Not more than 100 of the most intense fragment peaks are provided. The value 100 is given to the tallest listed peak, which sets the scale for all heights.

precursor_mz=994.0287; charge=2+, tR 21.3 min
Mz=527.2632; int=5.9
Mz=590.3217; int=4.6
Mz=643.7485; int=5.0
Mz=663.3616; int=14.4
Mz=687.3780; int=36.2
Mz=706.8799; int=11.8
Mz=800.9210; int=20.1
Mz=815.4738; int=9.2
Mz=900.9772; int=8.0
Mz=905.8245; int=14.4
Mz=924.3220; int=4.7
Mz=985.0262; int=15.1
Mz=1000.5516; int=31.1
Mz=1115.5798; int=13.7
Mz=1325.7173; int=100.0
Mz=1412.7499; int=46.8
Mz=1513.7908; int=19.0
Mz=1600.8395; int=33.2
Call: VSTVSTSPIDGQKPGTSGLR
How sure: firm
Explained intensity: 92%; Backbone bonds with an ion: 10 of 19; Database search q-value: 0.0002; Neutral mass: 1986.043 Da; Order taken from the database: V1-S2, T3-V4, P8-I9, G11-Q12, G15-R20
Fragment matches: 1325.7173 -> y13, 1412.7499 -> y14, 687.3780 -> y7, 1600.8395 -> y16, 1000.5516 -> y10, 800.9210 -> y16 2+, 1513.7908 -> y15, 985.0262 -> parent-H2O 2+, 663.3616 -> y13 2+, 1115.5798 -> y11, 706.8799 -> y14 2+, 815.4738 -> y8, 900.9772 -> y18 2+, 590.3217 -> y6

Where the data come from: Species sampled: Arabidopsis thaliana. Sample details: material: rosette leaf, StrepTactin affinity eluate. The digest was prepared with trypsin. Run on Q Exactive.